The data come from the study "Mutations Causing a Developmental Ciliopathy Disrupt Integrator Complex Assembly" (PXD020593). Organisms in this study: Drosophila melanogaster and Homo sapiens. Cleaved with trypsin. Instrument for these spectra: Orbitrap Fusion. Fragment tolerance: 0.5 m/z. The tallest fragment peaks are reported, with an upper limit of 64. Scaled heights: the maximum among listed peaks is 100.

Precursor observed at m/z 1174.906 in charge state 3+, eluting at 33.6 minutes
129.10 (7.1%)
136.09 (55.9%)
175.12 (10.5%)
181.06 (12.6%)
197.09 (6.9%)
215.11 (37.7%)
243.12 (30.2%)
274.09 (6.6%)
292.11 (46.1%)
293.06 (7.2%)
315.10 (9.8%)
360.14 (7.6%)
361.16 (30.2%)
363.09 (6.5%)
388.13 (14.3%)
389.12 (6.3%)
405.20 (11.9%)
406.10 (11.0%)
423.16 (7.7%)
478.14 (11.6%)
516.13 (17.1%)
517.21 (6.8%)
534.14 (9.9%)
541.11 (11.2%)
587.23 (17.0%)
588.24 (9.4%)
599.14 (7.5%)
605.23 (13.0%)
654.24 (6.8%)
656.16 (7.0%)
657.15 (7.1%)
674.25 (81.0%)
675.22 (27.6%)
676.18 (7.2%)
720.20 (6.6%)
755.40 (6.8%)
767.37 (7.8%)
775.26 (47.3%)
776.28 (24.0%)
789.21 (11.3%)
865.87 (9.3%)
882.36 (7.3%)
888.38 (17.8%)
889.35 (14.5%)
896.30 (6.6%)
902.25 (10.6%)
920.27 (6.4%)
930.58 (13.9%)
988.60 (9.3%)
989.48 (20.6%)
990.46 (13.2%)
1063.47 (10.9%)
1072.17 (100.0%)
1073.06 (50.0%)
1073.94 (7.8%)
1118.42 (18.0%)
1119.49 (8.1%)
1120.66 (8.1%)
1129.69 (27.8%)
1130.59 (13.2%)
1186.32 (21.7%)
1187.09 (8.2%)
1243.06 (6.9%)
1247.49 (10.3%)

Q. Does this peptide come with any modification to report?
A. The answer is no.

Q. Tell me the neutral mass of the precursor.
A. It is 3521.696 Da, since (m/z − 1.00728) × 3 gives that value.

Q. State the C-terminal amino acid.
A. It is arginine (R).

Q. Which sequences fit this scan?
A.
1. ELYQADSMTLLDPADEKLLEEETLTPTDSVR	99%

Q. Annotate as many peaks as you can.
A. 136.09: imm(Y) | 175.12: y(1) | 181.06: y(3)++ | 215.11: a(2) | 243.12: b(2) | 274.09: y(2) | 361.16: y(3) | 388.13: b(3)-H2O or y(7)++ | 516.13: b(4)-H2O | 534.14: b(4) | 587.23: b(5)-H2O | 605.23: b(5) | 674.25: y(6) | 675.22: y(6) isotope | 720.20: b(6) | 775.26: y(7) | 776.28: y(7) isotope | 789.21: b(7)-H2O | 865.87: y(15)++ | 888.38: y(8) | 920.27: b(8)-H2O | 930.58: y(16)++ | 989.48: y(9) | 990.46: y(9) isotope | 1063.47: y(19)-NH3++ or y(19)-H2O++ | 1072.17: y(19)++ | 1118.42: y(10) | 1119.49: y(10) isotope | 1129.69: y(20)++ or b(20)-H2O++ | 1186.32: y(21)++ | 1243.06: y(22)++ | 1247.49: y(11) or b(11)-H2O

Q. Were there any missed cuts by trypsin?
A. 1 altogether: after K17.

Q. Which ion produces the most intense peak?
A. m/z 1072.17, ion y(19)++, the last 19 residues (PADEKLLEEETLTPTDSVR), charge 2+.

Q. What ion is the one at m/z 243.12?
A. The peak at m/z 243.12 belongs to b(2), i.e. the first 2 residues (EL), charge 1+.

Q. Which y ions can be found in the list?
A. y1, y2, y3, y6, y7, y8, y9, y10, y15, y16, y19, y21 and y22.